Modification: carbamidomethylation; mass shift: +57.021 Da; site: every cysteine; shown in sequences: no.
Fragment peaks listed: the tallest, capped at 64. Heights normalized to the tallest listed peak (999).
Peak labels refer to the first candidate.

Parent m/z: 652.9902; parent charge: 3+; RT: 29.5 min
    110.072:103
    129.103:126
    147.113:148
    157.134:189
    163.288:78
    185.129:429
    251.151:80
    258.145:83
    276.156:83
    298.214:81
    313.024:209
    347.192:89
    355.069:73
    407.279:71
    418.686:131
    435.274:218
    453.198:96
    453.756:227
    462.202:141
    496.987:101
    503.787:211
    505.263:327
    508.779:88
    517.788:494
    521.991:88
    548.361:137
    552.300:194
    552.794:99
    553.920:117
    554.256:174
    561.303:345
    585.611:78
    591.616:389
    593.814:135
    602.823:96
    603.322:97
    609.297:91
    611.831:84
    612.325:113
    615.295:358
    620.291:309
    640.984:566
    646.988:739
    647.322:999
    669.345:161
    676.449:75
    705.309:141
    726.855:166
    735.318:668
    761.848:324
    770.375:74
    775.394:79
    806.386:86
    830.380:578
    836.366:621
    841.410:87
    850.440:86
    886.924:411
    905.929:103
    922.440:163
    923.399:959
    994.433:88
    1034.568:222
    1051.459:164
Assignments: H immonium = 110.072, y1-H2O = 129.103, y1 = 147.113, a2 = 157.134, b2 = 185.129, int LH = 251.151, y2-H2O = 258.145, y2 = 276.156, b3 = 298.214, y3 = 347.192, a4 = 407.279, y8^2 = 418.686, b4 = 435.274, y9-H2O^2 = 453.198, b8^2 = 453.756, y9^2 = 462.202, y5 = 505.263, b10-H2O^2 = 508.779, b10^2 = 517.788, b5 = 548.361, b11-H2O^2 = 552.300, b11-NH3^2 = 552.794, y16^3 = 553.920, y16^3+i = 554.256, b11^2 = 561.303, y17^3 = 591.616, b12-H2O^2 = 602.823, b12-H2O^2+i = 603.322, b12^2 = 611.831, y18^3 = 615.295, y6 = 620.291, precursor-H2O^3 = 646.988, precursor-NH3^3 = 647.322, b13^2 = 669.345, b6 = 676.449, y14^2 = 705.309, b14^2 = 726.855, y7 = 735.318, y15^2 = 761.848, b15^2 = 770.375, y16^2 = 830.380, y8 = 836.366, b17^2 = 841.410, y17^2 = 886.924, b18^2 = 905.929, y18^2 = 922.440, y9 = 923.399, y10 = 994.433, b10 = 1034.568, y11 = 1051.459
Proposed peptide: IALHLKDN[Deamidated]GASTDDSAAEK (0.99)
PTMs: deamidation on N8; Elemental formula: C81H133N23O33; Theoretical neutral mass: 1955.9436 Da; Precursor mass error: +2.6 ppm; Matched intensity: 86%; Neutral mass: 1955.949 Da

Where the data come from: Source species: Homo sapiens. Enzyme: trypsin. For these spectra the fragmentation method was HCD.